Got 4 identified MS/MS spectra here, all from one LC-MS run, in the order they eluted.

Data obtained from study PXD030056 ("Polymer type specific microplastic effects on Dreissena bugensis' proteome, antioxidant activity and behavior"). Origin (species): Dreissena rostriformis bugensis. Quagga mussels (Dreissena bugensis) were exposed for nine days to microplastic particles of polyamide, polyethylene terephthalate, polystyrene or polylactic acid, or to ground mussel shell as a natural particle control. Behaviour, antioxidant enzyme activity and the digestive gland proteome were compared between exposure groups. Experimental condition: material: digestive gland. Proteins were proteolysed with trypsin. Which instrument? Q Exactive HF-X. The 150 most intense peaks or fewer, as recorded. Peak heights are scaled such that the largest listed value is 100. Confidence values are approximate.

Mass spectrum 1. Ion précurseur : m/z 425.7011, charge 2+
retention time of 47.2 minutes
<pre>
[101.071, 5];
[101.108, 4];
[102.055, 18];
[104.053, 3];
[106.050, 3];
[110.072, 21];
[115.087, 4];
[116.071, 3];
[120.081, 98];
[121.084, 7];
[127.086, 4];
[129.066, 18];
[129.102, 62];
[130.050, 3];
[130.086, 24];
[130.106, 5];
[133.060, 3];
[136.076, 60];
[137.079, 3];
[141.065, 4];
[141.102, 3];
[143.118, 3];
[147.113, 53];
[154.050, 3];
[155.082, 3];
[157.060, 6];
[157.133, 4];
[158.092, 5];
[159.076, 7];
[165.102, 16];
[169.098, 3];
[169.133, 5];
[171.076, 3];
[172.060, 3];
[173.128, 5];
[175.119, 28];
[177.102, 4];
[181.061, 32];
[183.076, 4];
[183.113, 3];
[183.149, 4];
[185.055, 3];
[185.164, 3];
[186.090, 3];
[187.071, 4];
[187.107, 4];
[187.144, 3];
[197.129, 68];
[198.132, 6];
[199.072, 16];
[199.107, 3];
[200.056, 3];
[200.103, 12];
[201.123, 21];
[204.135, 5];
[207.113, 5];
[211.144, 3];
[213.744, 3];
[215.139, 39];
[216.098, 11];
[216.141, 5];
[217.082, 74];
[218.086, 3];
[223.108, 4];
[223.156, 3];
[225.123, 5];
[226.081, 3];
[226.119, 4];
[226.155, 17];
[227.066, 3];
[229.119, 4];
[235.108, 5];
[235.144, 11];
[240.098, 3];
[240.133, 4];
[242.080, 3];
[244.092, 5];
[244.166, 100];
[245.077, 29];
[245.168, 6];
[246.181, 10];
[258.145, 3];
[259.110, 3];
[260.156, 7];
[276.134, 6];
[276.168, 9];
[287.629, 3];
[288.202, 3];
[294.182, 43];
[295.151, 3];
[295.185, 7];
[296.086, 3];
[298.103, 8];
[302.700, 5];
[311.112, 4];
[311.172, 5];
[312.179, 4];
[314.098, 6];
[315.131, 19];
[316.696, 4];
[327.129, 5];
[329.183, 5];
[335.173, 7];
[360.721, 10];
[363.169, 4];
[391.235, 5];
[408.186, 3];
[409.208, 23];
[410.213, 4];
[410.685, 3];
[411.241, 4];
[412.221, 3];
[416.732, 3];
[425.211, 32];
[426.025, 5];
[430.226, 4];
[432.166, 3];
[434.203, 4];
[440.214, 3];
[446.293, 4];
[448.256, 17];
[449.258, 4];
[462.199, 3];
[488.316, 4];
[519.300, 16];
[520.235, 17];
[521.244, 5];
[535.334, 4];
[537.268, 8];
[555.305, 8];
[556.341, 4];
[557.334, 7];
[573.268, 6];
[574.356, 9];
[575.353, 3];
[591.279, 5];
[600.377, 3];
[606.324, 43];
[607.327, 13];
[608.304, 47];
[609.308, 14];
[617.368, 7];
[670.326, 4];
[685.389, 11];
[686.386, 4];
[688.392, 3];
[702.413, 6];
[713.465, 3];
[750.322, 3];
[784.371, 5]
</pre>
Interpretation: DESAGFPK 0.99
Fragment assignments:
mz,ion
101.108,K immonium
102.055,E immonium
120.081,F immonium
121.084,F immonium isotope
129.102,y1-H2O+
130.086,y1-NH3+
130.106,y1-H2O+ isotope
147.113,y1+
216.098,int SAG
217.082,a2+
218.086,a2+ isotope
226.155,y2-H2O+
227.066,b2-H2O+
244.166,y2+
245.077,b2+
245.168,y2+ isotope
276.134,int AGF
295.151,y6-NH3++
314.098,b3-H2O+
363.169,int SAGF
391.235,y3+
448.256,y4+
449.258,y4+ isotope
606.324,y6+
607.327,y6+ isotope

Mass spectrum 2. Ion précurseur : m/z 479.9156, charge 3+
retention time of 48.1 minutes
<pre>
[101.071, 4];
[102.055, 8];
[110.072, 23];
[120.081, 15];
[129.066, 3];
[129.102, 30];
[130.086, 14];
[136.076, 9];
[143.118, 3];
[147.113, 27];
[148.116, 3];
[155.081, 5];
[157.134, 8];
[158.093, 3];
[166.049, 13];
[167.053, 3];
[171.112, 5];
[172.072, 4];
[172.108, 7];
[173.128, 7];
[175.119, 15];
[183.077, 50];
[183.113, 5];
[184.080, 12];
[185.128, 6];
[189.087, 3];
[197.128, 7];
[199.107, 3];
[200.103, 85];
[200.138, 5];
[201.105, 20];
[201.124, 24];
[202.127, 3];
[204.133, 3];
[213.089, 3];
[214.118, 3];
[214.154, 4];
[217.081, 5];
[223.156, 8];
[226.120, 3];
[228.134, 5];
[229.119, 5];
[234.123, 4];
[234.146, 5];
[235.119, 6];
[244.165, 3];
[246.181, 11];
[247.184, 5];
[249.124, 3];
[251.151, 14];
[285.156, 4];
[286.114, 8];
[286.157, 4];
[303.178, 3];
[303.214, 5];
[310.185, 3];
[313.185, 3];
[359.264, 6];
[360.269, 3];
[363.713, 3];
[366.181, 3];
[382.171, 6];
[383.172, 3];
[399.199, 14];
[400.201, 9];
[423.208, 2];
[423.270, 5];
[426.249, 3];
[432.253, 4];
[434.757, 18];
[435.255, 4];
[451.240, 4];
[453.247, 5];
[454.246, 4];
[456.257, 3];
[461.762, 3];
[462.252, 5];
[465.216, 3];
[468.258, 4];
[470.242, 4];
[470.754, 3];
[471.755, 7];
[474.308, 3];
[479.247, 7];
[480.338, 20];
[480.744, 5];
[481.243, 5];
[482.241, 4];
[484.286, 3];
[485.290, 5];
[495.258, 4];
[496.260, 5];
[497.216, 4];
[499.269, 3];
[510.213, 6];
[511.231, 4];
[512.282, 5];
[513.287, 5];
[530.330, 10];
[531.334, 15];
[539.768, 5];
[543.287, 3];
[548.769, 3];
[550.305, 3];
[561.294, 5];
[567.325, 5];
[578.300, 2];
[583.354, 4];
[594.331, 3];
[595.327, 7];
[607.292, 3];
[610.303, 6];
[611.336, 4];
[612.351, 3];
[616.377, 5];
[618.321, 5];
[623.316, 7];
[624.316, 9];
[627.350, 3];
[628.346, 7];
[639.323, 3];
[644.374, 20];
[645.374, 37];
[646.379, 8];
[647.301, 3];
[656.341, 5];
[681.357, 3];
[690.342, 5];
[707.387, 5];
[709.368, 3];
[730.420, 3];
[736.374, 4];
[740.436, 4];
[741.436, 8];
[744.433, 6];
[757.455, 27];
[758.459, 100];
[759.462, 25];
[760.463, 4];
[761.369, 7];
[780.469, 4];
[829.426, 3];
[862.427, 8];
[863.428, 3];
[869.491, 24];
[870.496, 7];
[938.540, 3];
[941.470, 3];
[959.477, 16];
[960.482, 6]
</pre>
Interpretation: DLLHPTAEEEKR 0.90
Fragment assignments:
mz,ion
102.055,E immonium
110.072,H immonium
158.093,y1-NH3+
175.119,y1+
201.124,a2+
202.127,a2+ isotope
229.119,b2+
303.214,y2+
423.208,y7-NH3++
432.253,y3+
539.768,y9-H2O++
543.287,y4-H2O+
548.769,y9++
561.294,y4+
623.316,b11-H2O++
690.342,y5+
761.369,y6+
862.427,y7+
863.428,y7+ isotope
941.470,y8-H2O+
959.477,y8+
960.482,y8+ isotope

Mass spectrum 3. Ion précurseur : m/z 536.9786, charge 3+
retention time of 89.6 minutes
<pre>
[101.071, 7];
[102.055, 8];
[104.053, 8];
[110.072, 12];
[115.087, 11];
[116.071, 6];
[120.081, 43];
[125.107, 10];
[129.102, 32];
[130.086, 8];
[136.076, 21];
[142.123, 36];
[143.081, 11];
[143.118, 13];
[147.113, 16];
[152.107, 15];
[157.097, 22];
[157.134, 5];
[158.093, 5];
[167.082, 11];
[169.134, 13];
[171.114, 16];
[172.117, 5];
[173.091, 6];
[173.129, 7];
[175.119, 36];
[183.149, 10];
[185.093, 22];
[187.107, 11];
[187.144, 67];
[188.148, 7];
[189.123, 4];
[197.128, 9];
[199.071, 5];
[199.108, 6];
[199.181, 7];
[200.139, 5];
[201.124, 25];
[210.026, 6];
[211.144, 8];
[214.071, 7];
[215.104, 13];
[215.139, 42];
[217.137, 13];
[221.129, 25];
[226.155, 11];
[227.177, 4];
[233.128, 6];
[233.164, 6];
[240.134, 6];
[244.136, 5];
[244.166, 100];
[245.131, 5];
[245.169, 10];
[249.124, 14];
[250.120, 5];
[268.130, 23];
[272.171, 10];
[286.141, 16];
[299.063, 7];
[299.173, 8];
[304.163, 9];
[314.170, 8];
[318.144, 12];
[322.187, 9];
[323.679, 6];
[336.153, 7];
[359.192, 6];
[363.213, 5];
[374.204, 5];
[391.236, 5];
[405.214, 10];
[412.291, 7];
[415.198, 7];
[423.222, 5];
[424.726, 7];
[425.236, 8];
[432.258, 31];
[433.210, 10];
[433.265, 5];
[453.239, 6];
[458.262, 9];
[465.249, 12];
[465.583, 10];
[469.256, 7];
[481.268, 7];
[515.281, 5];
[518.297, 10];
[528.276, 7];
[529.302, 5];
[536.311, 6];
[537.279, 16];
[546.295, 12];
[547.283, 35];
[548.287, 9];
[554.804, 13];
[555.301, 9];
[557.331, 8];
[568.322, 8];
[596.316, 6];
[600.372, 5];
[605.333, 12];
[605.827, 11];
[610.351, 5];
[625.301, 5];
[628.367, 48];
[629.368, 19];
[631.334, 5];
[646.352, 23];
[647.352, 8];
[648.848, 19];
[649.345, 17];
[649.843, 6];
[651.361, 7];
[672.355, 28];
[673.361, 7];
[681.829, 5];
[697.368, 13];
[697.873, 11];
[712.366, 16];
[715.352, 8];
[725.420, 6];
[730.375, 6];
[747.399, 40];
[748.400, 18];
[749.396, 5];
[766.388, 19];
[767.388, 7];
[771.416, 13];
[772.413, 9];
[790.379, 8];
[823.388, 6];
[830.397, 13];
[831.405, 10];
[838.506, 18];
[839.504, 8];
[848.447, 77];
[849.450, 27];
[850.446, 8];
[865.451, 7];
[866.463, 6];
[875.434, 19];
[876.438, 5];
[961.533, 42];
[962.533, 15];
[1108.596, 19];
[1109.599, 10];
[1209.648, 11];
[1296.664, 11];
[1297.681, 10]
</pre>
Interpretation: KVAISEPLVDVVDPK 0.99
Fragment assignments:
mz,ion
102.055,E immonium
129.102,y1-H2O+
130.086,y1-NH3+
147.113,y1+
211.144,b2-NH3+
226.155,y2-H2O+
244.166,y2+
245.169,y2+ isotope
359.192,y3+
363.213,b7++
412.291,b4+
458.262,y4+
518.297,b10-NH3++
557.331,y5+
600.372,a6+
610.351,b6-H2O+
628.367,b6+
629.368,b6+ isotope
672.355,y6+
673.361,y6+ isotope
725.420,b7+
771.416,y7+
772.413,y7+ isotope
838.506,b8+
839.504,b8+ isotope

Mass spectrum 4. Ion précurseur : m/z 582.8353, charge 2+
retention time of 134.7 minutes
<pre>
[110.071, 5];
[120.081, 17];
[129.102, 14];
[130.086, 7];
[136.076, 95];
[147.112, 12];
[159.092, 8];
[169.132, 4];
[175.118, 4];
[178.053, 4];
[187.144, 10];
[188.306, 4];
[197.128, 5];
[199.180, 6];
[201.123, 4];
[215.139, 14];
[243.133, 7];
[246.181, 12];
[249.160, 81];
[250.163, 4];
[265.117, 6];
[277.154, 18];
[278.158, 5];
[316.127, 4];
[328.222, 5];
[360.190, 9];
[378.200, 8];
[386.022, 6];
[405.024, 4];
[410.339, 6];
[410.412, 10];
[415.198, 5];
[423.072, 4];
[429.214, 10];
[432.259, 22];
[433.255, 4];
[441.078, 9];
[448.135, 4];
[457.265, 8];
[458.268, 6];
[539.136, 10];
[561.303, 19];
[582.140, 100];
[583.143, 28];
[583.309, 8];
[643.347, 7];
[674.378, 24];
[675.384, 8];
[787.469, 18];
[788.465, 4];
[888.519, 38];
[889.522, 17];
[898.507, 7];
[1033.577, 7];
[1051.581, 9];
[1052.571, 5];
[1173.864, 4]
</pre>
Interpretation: LYTLLEWVK 0.99
Fragment assignments:
mz,ion
129.102,y1-H2O+
130.086,y1-NH3+
136.076,Y immonium
147.112,y1+
159.092,W immonium
187.144,int TL-CO
197.128,int TL-H2O
215.139,int TL
243.133,int LE
246.181,y2+
249.160,a2+
250.163,a2+ isotope
265.117,int YT
277.154,b2+
278.158,b2+ isotope
316.127,int EW
328.222,int TLL
360.190,b3-H2O+
378.200,b3+
415.198,int EWV
429.214,int LEW
432.259,y3+
457.265,int TLLE
561.303,y4+
787.469,y6+
888.519,y7+
889.522,y7+ isotope
1033.577,y8-H2O+
1051.581,y8+